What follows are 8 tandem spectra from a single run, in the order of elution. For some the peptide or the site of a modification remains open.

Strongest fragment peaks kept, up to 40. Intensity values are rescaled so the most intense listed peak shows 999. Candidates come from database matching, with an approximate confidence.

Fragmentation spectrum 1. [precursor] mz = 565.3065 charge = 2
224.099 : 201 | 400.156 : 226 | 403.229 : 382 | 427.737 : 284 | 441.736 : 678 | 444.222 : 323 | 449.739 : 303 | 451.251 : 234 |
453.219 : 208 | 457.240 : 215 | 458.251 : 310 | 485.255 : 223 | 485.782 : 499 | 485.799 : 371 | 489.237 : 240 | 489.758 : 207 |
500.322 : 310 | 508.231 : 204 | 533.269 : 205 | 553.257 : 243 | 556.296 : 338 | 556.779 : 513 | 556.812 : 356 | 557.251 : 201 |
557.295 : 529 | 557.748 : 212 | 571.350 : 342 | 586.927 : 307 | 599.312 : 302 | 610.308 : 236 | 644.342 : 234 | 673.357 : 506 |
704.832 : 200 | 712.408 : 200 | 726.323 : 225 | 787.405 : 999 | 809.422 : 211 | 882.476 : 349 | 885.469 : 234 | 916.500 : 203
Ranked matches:
1) VDKNGNVVER - likely, 75%
2) other - unlikely, 25%
Precursor neutral mass: 1128.598 Da
Explained peaks:
224.099 : 201 [?] | 400.156 : 226 [?] | 403.229 : 382 [y3] | 427.737 : 284 [?] | 441.736 : 678 [?] | 444.222 : 323 [?] | 449.739 : 303 [y8-NH3++] | 451.251 : 234 [?] |
453.219 : 208 [?] | 457.240 : 215 [b4] | 458.251 : 310 [y8++] | 485.255 : 223 [?] | 485.782 : 499 [?] | 485.799 : 371 [?] | 489.237 : 240 [?] | 489.758 : 207 [?] |
500.322 : 310 [?] | 508.231 : 204 [?] | 533.269 : 205 [?] | 553.257 : 243 [?] | 556.296 : 338 [precursor-H2O++] | 556.779 : 513 [?] | 556.812 : 356 [?] | 557.251 : 201 [?] |
557.295 : 529 [?] | 557.748 : 212 [?] | 571.350 : 342 [?] | 586.927 : 307 [?] | 599.312 : 302 [y5-NH3] | 610.308 : 236 [?] | 644.342 : 234 [?] | 673.357 : 506 [y6] |
704.832 : 200 [?] | 712.408 : 200 [?] | 726.323 : 225 [?] | 787.405 : 999 [y7] | 809.422 : 211 [?] | 882.476 : 349 [?] | 885.469 : 234 [?] | 916.500 : 203 [?]

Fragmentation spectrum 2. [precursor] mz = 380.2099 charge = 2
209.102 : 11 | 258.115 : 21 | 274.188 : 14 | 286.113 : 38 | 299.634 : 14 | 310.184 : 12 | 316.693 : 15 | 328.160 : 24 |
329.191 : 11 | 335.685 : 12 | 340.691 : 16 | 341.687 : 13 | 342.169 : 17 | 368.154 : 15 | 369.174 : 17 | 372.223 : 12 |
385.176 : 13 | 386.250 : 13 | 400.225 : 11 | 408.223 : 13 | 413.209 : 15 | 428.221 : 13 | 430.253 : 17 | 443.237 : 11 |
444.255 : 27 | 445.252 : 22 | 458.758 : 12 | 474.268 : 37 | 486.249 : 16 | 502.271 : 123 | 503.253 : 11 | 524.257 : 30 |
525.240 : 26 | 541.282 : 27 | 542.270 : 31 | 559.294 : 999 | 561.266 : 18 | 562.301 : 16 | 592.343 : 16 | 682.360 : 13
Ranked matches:
1) SIGGGNVR - confident, 99%
PTMs: none
Elemental formula: C30H54N12O11
Precursor mass error: +2.3 ppm
Organism: Cicer arietinum
Precursor neutral mass: 758.405 Da
Explained peaks:
209.102 : 11 [?] | 258.115 : 21 [?] | 274.188 : 14 [y2] | 286.113 : 38 [int GGGN] | 299.634 : 14 [?] | 310.184 : 12 [?] | 316.693 : 15 [?] | 328.160 : 24 [int GGNV] |
329.191 : 11 [?] | 335.685 : 12 [?] | 340.691 : 16 [?] | 341.687 : 13 [?] | 342.169 : 17 [?] | 368.154 : 15 [?] | 369.174 : 17 [?] | 372.223 : 12 [?] |
385.176 : 13 [?] | 386.250 : 13 [?] | 400.225 : 11 [?] | 408.223 : 13 [?] | 413.209 : 15 [?] | 428.221 : 13 [y4-NH3] | 430.253 : 17 [?] | 443.237 : 11 [?] |
444.255 : 27 [?] | 445.252 : 22 [y4] | 458.758 : 12 [?] | 474.268 : 37 [?] | 486.249 : 16 [?] | 502.271 : 123 [y5] | 503.253 : 11 [?] | 524.257 : 30 [?] |
525.240 : 26 [?] | 541.282 : 27 [?] | 542.270 : 31 [y6-NH3] | 559.294 : 999 [y6] | 561.266 : 18 [?] | 562.301 : 16 [?] | 592.343 : 16 [?] | 682.360 : 13 [?]

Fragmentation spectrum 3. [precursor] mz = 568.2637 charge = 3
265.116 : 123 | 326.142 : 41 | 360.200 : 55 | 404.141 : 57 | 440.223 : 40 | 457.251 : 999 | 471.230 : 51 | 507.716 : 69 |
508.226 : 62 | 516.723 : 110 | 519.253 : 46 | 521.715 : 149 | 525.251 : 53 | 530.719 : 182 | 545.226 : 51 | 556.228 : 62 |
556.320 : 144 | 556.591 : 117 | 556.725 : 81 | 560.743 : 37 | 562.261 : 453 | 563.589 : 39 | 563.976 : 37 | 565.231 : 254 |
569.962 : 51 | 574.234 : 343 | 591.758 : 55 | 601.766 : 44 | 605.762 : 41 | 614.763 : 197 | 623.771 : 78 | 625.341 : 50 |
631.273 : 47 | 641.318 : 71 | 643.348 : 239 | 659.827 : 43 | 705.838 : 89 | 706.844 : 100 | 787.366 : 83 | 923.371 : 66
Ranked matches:
1) EYEERSEHSVPGQR - confident, 99%
PTMs: none
Elemental formula: C70H107N23O27
Precursor mass error: -0.8 ppm
Organism: Cicer arietinum
Precursor neutral mass: 1701.769 Da
Explained peaks:
265.116 : 123 [a2] | 326.142 : 41 [?] | 360.200 : 55 [y3] | 404.141 : 57 [b3-H2O] | 440.223 : 40 [y4-NH3] | 457.251 : 999 [y4] | 471.230 : 51 [?] | 507.716 : 69 [?] |
508.226 : 62 [?] | 516.723 : 110 [?] | 519.253 : 46 [?] | 521.715 : 149 [b8-H2O++] | 525.251 : 53 [y13+++] | 530.719 : 182 [b8++] | 545.226 : 51 [?] | 556.228 : 62 [?] |
556.320 : 144 [y5] | 556.591 : 117 [?] | 556.725 : 81 [?] | 560.743 : 37 [?] | 562.261 : 453 [precursor-H2O+++] | 563.589 : 39 [?] | 563.976 : 37 [?] | 565.231 : 254 [b9-H2O++] |
569.962 : 51 [?] | 574.234 : 343 [b9++] | 591.758 : 55 [?] | 601.766 : 44 [?] | 605.762 : 41 [?] | 614.763 : 197 [b10-H2O++] | 623.771 : 78 [b10++] | 625.341 : 50 [y6-H2O] |
631.273 : 47 [?] | 641.318 : 71 [y11++] | 643.348 : 239 [y6] | 659.827 : 43 [?] | 705.838 : 89 [y12++] | 706.844 : 100 [?] | 787.366 : 83 [y13++] | 923.371 : 66 [b7]

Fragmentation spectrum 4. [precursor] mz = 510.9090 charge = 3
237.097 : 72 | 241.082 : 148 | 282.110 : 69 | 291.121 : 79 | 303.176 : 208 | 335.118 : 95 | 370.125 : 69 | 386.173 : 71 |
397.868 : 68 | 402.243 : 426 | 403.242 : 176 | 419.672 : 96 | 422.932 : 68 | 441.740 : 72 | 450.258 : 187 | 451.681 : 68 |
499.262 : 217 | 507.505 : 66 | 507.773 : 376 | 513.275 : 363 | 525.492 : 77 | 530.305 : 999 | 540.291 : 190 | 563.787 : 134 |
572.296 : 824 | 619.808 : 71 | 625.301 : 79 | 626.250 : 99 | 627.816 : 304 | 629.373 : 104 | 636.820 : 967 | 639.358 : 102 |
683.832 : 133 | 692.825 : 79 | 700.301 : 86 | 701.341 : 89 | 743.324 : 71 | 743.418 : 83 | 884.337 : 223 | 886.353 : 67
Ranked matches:
1) EEEEDRNVQVQR - confident, 99%
PTMs: none
Elemental formula: C60H99N21O26
Precursor mass error: -1.2 ppm
Precursor neutral mass: 1529.705 Da
Explained peaks:
237.097 : 72 [?] | 241.082 : 148 [b2-H2O] | 282.110 : 69 [?] | 291.121 : 79 [?] | 303.176 : 208 [y2] | 335.118 : 95 [?] | 370.125 : 69 [b3-H2O] | 386.173 : 71 [?] |
397.868 : 68 [?] | 402.243 : 426 [y3] | 403.242 : 176 [?] | 419.672 : 96 [?] | 422.932 : 68 [?] | 441.740 : 72 [y7-NH3++] | 450.258 : 187 [y7++] | 451.681 : 68 [b7++] |
499.262 : 217 [y8-NH3++] | 507.505 : 66 [?] | 507.773 : 376 [y8++] | 513.275 : 363 [y4-NH3] | 525.492 : 77 [?] | 530.305 : 999 [y4] | 540.291 : 190 [?] | 563.787 : 134 [y9-NH3++] |
572.296 : 824 [y9++] | 619.808 : 71 [?] | 625.301 : 79 [?] | 626.250 : 99 [?] | 627.816 : 304 [y10-H2O++] | 629.373 : 104 [y5] | 636.820 : 967 [y10++] | 639.358 : 102 [?] |
683.832 : 133 [?] | 692.825 : 79 [y11-NH3++] | 700.301 : 86 [?] | 701.341 : 89 [y11++] | 743.324 : 71 [?] | 743.418 : 83 [y6] | 884.337 : 223 [b7-H2O] | 886.353 : 67 [?]

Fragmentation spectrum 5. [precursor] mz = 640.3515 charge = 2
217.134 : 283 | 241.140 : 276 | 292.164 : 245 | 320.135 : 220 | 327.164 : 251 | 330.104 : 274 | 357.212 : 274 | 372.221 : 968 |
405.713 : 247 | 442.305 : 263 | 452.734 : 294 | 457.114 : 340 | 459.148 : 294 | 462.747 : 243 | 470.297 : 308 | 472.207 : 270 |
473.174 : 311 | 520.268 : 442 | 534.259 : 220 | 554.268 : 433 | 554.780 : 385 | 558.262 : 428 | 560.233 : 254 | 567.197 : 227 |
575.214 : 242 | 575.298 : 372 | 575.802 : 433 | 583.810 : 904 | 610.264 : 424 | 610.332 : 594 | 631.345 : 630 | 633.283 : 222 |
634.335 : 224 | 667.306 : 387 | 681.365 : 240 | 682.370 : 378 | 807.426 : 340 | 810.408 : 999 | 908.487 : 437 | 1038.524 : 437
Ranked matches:
1) IKDIEAHTPGAK - confident, 99%
PTMs: none
Elemental formula: C56H94N16O18
Precursor mass error: -3.7 ppm
Precursor neutral mass: 1278.688 Da
Explained peaks:
217.134 : 283 [?] | 241.140 : 276 [?] | 292.164 : 245 [?] | 320.135 : 220 [?] | 327.164 : 251 [int TPGA] | 330.104 : 274 [?] | 357.212 : 274 [b3] | 372.221 : 968 [y4] |
405.713 : 247 [y8++] | 442.305 : 263 [?] | 452.734 : 294 [?] | 457.114 : 340 [?] | 459.148 : 294 [?] | 462.747 : 243 [?] | 470.297 : 308 [b4] | 472.207 : 270 [?] |
473.174 : 311 [?] | 520.268 : 442 [?] | 534.259 : 220 [?] | 554.268 : 433 [?] | 554.780 : 385 [?] | 558.262 : 428 [?] | 560.233 : 254 [?] | 567.197 : 227 [?] |
575.214 : 242 [?] | 575.298 : 372 [y11-NH3++] | 575.802 : 433 [y11-NH3++ 13C] | 583.810 : 904 [y11++] | 610.264 : 424 [?] | 610.332 : 594 [y6] | 631.345 : 630 [precursor-H2O++] | 633.283 : 222 [?] |
634.335 : 224 [?] | 667.306 : 387 [?] | 681.365 : 240 [y7] | 682.370 : 378 [?] | 807.426 : 340 [b7] | 810.408 : 999 [y8] | 908.487 : 437 [b8] | 1038.524 : 437 [y10]

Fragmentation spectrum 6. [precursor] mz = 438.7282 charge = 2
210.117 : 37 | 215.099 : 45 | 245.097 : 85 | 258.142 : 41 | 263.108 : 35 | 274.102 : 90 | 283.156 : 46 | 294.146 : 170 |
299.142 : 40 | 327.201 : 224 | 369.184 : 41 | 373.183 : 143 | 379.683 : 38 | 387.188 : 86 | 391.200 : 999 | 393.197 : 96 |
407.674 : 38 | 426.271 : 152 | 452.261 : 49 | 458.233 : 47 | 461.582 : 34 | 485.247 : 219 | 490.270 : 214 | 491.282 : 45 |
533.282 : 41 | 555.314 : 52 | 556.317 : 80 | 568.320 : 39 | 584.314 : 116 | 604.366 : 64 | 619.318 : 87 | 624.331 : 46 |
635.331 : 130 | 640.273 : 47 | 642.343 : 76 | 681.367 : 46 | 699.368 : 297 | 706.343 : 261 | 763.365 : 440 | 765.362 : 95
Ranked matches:
1) LGSEVPM[Oxidation]K - confident, 99%
PTMs: oxidation on M7
Elemental formula: C37H65N9O13S
Precursor mass error: -0.5 ppm
Precursor neutral mass: 875.442 Da
Explained peaks:
210.117 : 37 [?] | 215.099 : 45 [?] | 245.097 : 85 [int PM[Oxidation]] | 258.142 : 41 [b3] | 263.108 : 35 [?] | 274.102 : 90 [int GSE] | 283.156 : 46 [?] | 294.146 : 170 [y2] |
299.142 : 40 [?] | 327.201 : 224 [y3-CH4SO] | 369.184 : 41 [?] | 373.183 : 143 [y7-H2O++] | 379.683 : 38 [?] | 387.188 : 86 [b4] | 391.200 : 999 [y3] | 393.197 : 96 [?] |
407.674 : 38 [?] | 426.271 : 152 [y4-CH4SO] | 452.261 : 49 [?] | 458.233 : 47 [?] | 461.582 : 34 [?] | 485.247 : 219 [?] | 490.270 : 214 [y4] | 491.282 : 45 [?] |
533.282 : 41 [?] | 555.314 : 52 [y5-CH4SO] | 556.317 : 80 [?] | 568.320 : 39 [?] | 584.314 : 116 [?] | 604.366 : 64 [?] | 619.318 : 87 [y5] | 624.331 : 46 [?] |
635.331 : 130 [?] | 640.273 : 47 [?] | 642.343 : 76 [y6-CH4SO] | 681.367 : 46 [?] | 699.368 : 297 [y7-CH4SO] | 706.343 : 261 [y6] | 763.365 : 440 [y7] | 765.362 : 95 [?]

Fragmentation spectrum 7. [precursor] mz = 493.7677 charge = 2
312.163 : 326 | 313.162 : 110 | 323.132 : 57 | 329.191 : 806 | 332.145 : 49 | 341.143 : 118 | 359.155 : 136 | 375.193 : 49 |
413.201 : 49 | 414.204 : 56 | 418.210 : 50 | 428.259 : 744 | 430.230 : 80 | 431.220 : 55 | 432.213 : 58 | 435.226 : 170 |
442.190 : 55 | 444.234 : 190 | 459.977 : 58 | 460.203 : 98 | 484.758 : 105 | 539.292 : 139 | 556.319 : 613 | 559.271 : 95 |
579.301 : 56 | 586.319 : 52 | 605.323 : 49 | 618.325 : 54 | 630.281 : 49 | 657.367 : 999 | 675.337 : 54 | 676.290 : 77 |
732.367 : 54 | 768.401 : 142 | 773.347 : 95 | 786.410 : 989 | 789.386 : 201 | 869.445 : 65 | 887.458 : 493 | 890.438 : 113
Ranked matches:
1) VTETQVPGR - confident, 99%
PTMs: none
Elemental formula: C41H71N13O15
Precursor mass error: +1.6 ppm
Organism: Cicer arietinum
Precursor neutral mass: 985.521 Da
Explained peaks:
312.163 : 326 [y3-NH3] | 313.162 : 110 [?] | 323.132 : 57 [?] | 329.191 : 806 [y3] | 332.145 : 49 [int TET] | 341.143 : 118 [int ETQ-H2O] | 359.155 : 136 [int ETQ] | 375.193 : 49 [?] |
413.201 : 49 [b4-H2O] | 414.204 : 56 [?] | 418.210 : 50 [?] | 428.259 : 744 [y4] | 430.230 : 80 [?] | 431.220 : 55 [?] | 432.213 : 58 [?] | 435.226 : 170 [y8-H2O++] |
442.190 : 55 [?] | 444.234 : 190 [y8++] | 459.977 : 58 [?] | 460.203 : 98 [int TETQ] | 484.758 : 105 [precursor-H2O++] | 539.292 : 139 [y5-NH3] | 556.319 : 613 [y5] | 559.271 : 95 [b5] |
579.301 : 56 [?] | 586.319 : 52 [?] | 605.323 : 49 [?] | 618.325 : 54 [?] | 630.281 : 49 [?] | 657.367 : 999 [y6] | 675.337 : 54 [?] | 676.290 : 77 [?] |
732.367 : 54 [?] | 768.401 : 142 [y7-H2O] | 773.347 : 95 [?] | 786.410 : 989 [y7] | 789.386 : 201 [?] | 869.445 : 65 [y8-H2O] | 887.458 : 493 [y8] | 890.438 : 113 [?]

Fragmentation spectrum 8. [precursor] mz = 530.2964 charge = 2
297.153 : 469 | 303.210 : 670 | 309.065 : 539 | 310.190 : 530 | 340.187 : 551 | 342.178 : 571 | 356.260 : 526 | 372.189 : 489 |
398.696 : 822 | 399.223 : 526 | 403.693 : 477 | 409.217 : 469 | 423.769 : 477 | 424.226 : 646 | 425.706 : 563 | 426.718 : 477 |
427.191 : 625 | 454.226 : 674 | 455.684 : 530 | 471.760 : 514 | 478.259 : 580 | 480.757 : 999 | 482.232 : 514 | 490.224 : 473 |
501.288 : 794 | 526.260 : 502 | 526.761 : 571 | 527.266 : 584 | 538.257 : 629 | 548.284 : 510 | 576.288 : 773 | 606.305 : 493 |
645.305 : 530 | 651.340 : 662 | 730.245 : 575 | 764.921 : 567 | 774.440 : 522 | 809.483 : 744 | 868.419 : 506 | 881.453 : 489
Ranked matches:
1) VKKPIENMT - unlikely, 35%
2) other - likely, 65%
Precursor neutral mass: 1058.578 Da
Explained peaks:
297.153 : 469 [?] | 303.210 : 670 [?] | 309.065 : 539 [?] | 310.190 : 530 [?] | 340.187 : 551 [?] | 342.178 : 571 [?] | 356.260 : 526 [b3] | 372.189 : 489 [?] |
398.696 : 822 [?] | 399.223 : 526 [?] | 403.693 : 477 [?] | 409.217 : 469 [?] | 423.769 : 477 [?] | 424.226 : 646 [?] | 425.706 : 563 [?] | 426.718 : 477 [?] |
427.191 : 625 [?] | 454.226 : 674 [?] | 455.684 : 530 [?] | 471.760 : 514 [y8-H2O++] | 478.259 : 580 [?] | 480.757 : 999 [y8++] | 482.232 : 514 [?] | 490.224 : 473 [?] |
501.288 : 794 [?] | 526.260 : 502 [?] | 526.761 : 571 [?] | 527.266 : 584 [?] | 538.257 : 629 [?] | 548.284 : 510 [?] | 576.288 : 773 [?] | 606.305 : 493 [?] |
645.305 : 530 [?] | 651.340 : 662 [?] | 730.245 : 575 [?] | 764.921 : 567 [?] | 774.440 : 522 [?] | 809.483 : 744 [b7] | 868.419 : 506 [?] | 881.453 : 489 [?]

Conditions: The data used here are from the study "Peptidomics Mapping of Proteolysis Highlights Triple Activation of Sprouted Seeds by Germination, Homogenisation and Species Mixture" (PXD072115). The study examines how germination, homogenisation of sprouts and co-incubation of homogenates from different species enhance proteolysis of seed proteins. Peptides released from chickpea, lentil, mung bean and broccoli were profiled in soaked seeds, sprouted seeds, and homogenised sprouts incubated alone or mixed with other species. Data acquired on timsTOF Pro.